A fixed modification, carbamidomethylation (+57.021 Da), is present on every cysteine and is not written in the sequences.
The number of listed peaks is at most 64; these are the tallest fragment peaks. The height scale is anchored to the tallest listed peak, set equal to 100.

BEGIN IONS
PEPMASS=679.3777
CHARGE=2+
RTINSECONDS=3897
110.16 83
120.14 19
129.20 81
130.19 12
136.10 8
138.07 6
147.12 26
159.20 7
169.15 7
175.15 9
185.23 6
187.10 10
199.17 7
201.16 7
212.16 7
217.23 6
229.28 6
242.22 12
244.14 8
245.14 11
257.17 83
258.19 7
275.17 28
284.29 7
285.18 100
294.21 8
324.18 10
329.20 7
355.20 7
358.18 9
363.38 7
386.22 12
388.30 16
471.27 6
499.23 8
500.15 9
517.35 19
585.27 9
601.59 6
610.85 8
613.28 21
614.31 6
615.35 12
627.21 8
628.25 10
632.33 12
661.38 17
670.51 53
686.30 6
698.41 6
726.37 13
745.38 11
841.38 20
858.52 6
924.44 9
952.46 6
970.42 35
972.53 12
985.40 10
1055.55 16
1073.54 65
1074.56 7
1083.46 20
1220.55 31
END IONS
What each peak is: 285.18 b2, 257.17 a2 or y2-H2O, 129.20 y1-H2O or y2-H2O^2, 1073.54 y9, 670.51 p-H2O^2, 970.42 b8, 1220.55 y10, 275.17 y2, 147.12 y1, 613.28 b5, 1083.46 b9, 841.38 b7, 120.14 imm(F), 517.35 y4, 1055.55 y9-H2O or a9, 388.30 y3, 726.37 b6, 615.35 y5-NH3, 632.33 y5, 972.53 y8, 386.22 b3, 745.38 y6, 358.18 a3, 585.27 a5, 500.15 b4, 499.23 y4-H2O, 610.85 y10^2, 1074.56 y9 isotope, 858.52 y7, 952.46 b8-H2O, 698.41 a6
Sequence: HFTNLLDELKK
Reliability: confident
Chemical formula: C62H100N16O18
Mass error: +0.5 ppm
From protein: Uncharacterized protein (SPN3US_0022, G5DEB5)
Location: 62-72
Protein's organism: Salmonella phage
Observed mass: 1356.741 Da
Peptide ends: one end was not made by the enzyme
Stretches of unproven order: none

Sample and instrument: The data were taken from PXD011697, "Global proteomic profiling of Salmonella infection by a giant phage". The analysed material came from Salmonella phage SPN3US. The sample: material: cells; medium: M9CA medium with glucose. Protein digestion was performed with trypsin. Acquired on Orbitrap Fusion Lumos. Fragment tolerance: 0.5 m/z.